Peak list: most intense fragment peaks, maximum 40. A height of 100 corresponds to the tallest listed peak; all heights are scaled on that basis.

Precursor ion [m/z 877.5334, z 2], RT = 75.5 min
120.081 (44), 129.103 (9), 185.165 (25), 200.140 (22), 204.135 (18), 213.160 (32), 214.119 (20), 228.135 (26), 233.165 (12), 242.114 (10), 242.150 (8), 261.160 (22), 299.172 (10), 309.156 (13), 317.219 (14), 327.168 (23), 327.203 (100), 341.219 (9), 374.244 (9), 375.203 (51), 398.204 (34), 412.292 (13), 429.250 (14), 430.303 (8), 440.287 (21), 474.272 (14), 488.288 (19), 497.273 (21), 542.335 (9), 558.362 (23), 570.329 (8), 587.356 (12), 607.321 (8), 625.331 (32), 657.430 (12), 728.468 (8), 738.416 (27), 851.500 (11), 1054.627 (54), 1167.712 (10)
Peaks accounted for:
| m/z | ion |
|---|---|
| 120.081 | imm F |
| 129.103 | y1-H2O |
| 185.165 | a2 |
| 200.140 | internal-NL-CO |
| 204.135 | y2 |
| 213.160 | b2 |
| 214.119 | internal-VN |
| 228.135 | internal-NL |
| 233.165 | internal-LF-CO |
| 242.150 | internal-GAI |
| 261.160 | internal-LF |
| 299.172 | internal-QAV |
| 309.156 | internal-PTQ-H2O |
| 317.219 | y3 |
| 327.168 | internal-PTQ |
| 327.203 | b3 |
| 341.219 | internal-VGAI |
| 374.244 | internal-LFI |
| 375.203 | internal-NLF |
| 398.204 | internal-PTQA |
| 412.292 | y4-H2O |
| 430.303 | y4 |
| 440.287 | b4 |
| 474.272 | internal-VNLF |
| 488.288 | internal-NLFI |
| 497.273 | internal-PTQAV |
| 558.362 | y6 |
| 570.329 | b5-NH3 |
| 587.356 | b5 |
| 657.430 | y7 |
| 728.468 | y8 |
| 1054.627 | y11 |
| 1167.712 | y12 |
Ranked matches:
* IVNLFIPTQAVGAIIGK, probability 99%
PTMs: none
Mass error: +1.2 ppm
Bond coverage: 11 of 16
Protein match: Insulin-like growth factor 2 mRNA-binding protein 2 (IGF2BP2, Q9Y6M1)
Protein positions: 429-445
Species: Homo sapiens
Precursor neutral mass: 1753.052 Da

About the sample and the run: Species of origin: Homo sapiens. The sample: material: cells; method: Q Exactive LC-MS/MS. Spectra were acquired by HCD fragmentation.